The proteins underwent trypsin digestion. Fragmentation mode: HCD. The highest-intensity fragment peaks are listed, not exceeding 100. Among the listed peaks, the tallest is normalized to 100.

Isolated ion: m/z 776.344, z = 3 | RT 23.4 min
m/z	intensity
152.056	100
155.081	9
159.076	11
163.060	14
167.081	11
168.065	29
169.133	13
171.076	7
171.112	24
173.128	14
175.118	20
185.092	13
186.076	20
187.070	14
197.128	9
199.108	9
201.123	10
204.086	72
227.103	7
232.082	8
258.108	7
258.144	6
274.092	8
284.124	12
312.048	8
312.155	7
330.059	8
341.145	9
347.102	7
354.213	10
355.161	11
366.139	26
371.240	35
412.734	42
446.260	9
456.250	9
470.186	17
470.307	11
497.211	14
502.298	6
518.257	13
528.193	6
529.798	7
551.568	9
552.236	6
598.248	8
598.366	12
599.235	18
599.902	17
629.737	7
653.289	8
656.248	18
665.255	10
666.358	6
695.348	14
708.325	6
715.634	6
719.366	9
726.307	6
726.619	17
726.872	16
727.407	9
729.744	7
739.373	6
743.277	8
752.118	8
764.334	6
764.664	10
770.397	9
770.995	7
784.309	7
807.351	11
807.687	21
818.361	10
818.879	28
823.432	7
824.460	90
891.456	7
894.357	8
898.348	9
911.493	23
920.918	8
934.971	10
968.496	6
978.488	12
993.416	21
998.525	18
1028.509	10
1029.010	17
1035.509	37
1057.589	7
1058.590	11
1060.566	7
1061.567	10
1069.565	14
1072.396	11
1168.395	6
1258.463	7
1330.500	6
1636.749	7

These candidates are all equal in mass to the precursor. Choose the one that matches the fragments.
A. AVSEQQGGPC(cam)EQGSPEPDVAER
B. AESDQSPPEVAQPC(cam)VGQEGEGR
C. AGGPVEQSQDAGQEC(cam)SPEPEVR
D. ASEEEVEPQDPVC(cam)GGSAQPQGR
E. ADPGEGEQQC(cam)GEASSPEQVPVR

E.

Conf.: very high
Fragment assignments: y1 at 175.118; y3 at 371.240; y4 at 470.307; y5 at 598.366; y6 at 727.407; y7 at 824.460; y7 2+ at 412.734; y8 at 911.493; y8 2+ at 456.250; y9 at 998.525; y10 at 1069.565; y13 2+ at 708.325; b2 at 187.070; b3 at 284.124; b4 at 341.145; b5 at 470.186; b7 at 656.248; b8 at 784.309; b10 at 1072.396; b12 at 1258.463; y3-NH3 at 354.213; b9-H2O at 894.357; a2 at 159.076; internal GEA at 258.108; internal C(cam)GE at 347.102; internal PEQ at 355.161; internal PGEGEQ at 598.248